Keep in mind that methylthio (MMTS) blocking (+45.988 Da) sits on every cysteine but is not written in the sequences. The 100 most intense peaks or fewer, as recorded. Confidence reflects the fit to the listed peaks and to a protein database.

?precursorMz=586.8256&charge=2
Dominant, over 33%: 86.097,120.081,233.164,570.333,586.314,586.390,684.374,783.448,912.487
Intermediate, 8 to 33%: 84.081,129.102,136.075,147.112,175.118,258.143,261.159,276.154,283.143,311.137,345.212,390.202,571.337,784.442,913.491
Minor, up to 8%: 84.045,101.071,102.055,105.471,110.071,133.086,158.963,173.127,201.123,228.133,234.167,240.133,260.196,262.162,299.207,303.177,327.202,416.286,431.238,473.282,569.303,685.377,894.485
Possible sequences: {"FIEVNPGIAGR": 0.99}
Formula: C53H85N15O15
Calculated mass: 1171.6350 Da
Explained intensity: 63%
Backbone bonds with an ion: 7 of 10
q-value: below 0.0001
Organism: Saccharomyces cerevisiae
Neutral mass: 1171.637 Da
Residues whose order the peaks leave open: F1-I2, G7-I8, A9-G10
What each peak is:
84.045  imm E-H2O
86.097  imm L/I
102.055  imm E
120.081  imm F
175.118  y1
233.164  a2
234.167  a2 13C
261.159  b2
262.162  b2 13C
303.177  y3
390.202  b3
473.282  y5
570.333  y6
571.337  y6 13C
684.374  y7
685.377  y7 13C
783.448  y8
894.485  y9-H2O
912.487  y9
913.491  y9 13C

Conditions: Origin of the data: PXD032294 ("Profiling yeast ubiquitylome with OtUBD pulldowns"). This one is from Saccharomyces cerevisiae. Sample details: material: whole cell lysate, affinity pulldown eluate; medium: YPD; time: mid-exponential phase. Proteolysis was carried out with trypsin. Note that the instrument was Q Exactive.